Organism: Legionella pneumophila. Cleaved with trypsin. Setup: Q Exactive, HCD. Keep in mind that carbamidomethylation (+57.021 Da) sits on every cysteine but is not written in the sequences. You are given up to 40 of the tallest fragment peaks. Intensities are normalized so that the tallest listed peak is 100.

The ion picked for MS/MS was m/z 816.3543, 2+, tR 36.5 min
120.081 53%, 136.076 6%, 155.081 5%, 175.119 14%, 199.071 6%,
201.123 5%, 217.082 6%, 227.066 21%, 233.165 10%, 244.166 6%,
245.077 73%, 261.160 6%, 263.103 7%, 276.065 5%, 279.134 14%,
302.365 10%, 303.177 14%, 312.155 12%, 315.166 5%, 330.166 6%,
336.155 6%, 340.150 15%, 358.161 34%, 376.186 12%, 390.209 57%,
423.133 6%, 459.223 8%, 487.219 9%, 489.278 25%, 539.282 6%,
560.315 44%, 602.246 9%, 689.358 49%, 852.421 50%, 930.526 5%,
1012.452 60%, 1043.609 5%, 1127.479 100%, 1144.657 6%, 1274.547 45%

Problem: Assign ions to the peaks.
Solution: y1 (175.119), y3 (303.177), y4 (390.209), y5 (489.278), y6 (560.315), y7 (689.358), y8 (852.421), y9 (1012.452), y10 (1127.479), y11 (1274.547), b2 (245.077), b3 (358.161), b2-H2O (227.066), b3-H2O (340.150), b4-H2O (487.219), b5-H2O (602.246), a2 (217.082), a3 (330.166), LF-CO internal (233.165), LF internal (261.160), FD internal (263.103), DC internal (276.065), AVSG internal (315.166), DLF internal (376.186), FDC internal (423.133), Imm-F (120.081), Imm-Y (136.076)

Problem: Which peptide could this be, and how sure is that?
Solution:
1) EDLFDCYEAVSGAR - 99%

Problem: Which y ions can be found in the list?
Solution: y1, y3, y4, y5, y6, y7, y8, y9, y10 and y11.

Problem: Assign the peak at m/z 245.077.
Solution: At m/z 245.077 the ion is b2, which denotes the first 2 residues (ED), charge 1+.

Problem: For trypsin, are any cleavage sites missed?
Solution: Missed sites: 0.

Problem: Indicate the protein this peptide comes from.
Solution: NADH-quinone oxidoreductase subunit D (nuoD, Q5ZRU1), residues 135 to 148.